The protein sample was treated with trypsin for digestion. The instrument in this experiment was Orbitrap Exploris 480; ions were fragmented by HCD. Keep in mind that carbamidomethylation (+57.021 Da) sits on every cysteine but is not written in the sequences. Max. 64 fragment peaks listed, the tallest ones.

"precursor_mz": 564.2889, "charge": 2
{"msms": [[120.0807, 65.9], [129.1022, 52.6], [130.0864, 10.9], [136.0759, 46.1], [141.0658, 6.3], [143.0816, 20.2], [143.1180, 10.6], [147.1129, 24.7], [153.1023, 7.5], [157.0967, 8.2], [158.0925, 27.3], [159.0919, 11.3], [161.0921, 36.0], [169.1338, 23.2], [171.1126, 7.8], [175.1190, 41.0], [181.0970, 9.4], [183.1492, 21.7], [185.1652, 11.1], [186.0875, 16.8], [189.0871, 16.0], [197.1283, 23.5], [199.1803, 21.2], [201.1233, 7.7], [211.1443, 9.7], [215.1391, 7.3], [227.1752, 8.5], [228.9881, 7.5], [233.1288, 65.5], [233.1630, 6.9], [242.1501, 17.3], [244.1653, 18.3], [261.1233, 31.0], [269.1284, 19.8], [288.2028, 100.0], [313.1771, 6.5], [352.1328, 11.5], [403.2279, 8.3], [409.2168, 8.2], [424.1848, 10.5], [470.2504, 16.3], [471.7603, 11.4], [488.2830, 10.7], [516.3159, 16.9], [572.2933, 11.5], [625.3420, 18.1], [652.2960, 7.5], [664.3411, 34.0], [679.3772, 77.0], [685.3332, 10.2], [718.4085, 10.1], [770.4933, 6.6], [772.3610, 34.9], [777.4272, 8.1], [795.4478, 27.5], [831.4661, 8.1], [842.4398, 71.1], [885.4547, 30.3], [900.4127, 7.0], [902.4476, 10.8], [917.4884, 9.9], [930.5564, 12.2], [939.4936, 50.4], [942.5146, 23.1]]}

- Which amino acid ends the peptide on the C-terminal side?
  R = arginine.

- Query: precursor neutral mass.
  Computed: 1126.563 Da. Method: (m/z − 1.00728) × 2.

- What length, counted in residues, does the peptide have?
  The peptide is 9 residues long.

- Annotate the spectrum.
  y1 +R 175.12, y2 +L 288.20, y3 +D 403.23, y4 +I 516.32, y5 +Y 679.38, y6 +Y 842.44, y7 +P 939.49, y7²⁺ 470.25, b2 +TS 189.09, y1-NH3 158.09, a2 161.09, internal-PYY 424.18, internal-PYYID 652.30, imm. Y 136.08

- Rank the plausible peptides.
  TSPYYIDLR
Probability correct: 99%